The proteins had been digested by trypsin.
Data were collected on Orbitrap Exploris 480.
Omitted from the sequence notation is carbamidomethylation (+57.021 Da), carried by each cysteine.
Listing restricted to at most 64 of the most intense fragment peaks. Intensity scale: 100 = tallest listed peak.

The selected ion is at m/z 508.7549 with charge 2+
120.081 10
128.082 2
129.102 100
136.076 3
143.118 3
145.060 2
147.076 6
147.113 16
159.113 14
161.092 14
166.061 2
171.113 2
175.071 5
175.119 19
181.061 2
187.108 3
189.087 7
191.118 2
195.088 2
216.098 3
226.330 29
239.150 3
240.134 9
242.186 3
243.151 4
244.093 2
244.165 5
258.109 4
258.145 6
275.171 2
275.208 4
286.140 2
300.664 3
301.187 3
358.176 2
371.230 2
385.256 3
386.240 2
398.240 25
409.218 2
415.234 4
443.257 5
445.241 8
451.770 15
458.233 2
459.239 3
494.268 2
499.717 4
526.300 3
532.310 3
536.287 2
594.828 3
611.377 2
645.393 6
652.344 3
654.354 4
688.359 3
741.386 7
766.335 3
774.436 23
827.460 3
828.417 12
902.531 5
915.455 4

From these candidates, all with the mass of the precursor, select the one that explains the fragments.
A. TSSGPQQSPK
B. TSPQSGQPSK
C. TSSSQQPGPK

Answer: C (TSSSQQPGPK). Matched ions (b and y): 7 for A, 6 for B and 11 for C.

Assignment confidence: 0.99
Marked peaks: [(129.102, "y1-H2O"), (147.113, "y1"), (161.092, "a2"), (189.087, "b2"), (244.165, "y2"), (258.109, "b3-H2O"), (301.187, "y3"), (398.240, "y4"), (458.233, "y9 2+"), (526.300, "y5"), (654.354, "y6"), (741.386, "y7"), (828.417, "y8"), (915.455, "y9")]